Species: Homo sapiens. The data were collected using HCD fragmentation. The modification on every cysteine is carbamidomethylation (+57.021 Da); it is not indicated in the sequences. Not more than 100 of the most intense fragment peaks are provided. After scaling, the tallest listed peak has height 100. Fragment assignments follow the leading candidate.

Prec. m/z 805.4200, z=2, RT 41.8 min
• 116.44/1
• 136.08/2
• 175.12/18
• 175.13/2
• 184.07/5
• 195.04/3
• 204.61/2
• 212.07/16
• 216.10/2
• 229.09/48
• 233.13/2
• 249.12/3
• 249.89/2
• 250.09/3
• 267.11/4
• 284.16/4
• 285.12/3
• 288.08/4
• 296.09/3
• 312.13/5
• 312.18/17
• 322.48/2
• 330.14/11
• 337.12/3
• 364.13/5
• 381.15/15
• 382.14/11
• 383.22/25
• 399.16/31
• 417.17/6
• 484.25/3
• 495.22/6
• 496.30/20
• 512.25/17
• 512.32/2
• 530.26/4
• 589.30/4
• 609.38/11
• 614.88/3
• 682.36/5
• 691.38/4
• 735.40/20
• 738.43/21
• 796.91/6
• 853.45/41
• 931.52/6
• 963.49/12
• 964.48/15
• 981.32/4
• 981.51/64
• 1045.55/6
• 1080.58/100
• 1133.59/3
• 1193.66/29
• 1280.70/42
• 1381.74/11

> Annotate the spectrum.
m/z 175.12: y_1
m/z 212.07: b_2-NH3
m/z 216.10: int(NT)
m/z 229.09: b_2
m/z 312.13: b_3-H2O
m/z 312.18: y_2
m/z 330.14: b_3
m/z 383.22: y_3
m/z 399.16: b_4-H2O
m/z 417.17: b_4
m/z 496.30: y_4
m/z 512.25: b_5-H2O
m/z 530.26: b_5
m/z 609.38: y_5
m/z 682.36: y_12-H2O++
m/z 691.38: y_12++
m/z 738.43: y_6
m/z 796.91: prec-NH3++
m/z 853.45: y_7
m/z 963.49: y_8-H2O
m/z 964.48: y_8-NH3
m/z 981.51: y_8
m/z 1080.58: y_9
m/z 1193.66: y_10
m/z 1280.70: y_11
m/z 1381.74: y_12

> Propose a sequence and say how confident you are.
NNTSIVQDEILAHR
Certainty: very strong, 99%

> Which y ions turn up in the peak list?
y1, y2, y3, y4, y5, y6, y7, y8, y9, y10, y11 and y12.

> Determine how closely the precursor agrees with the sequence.
Taking 805.4183 as the calculated m/z, the error equals +2.2 ppm.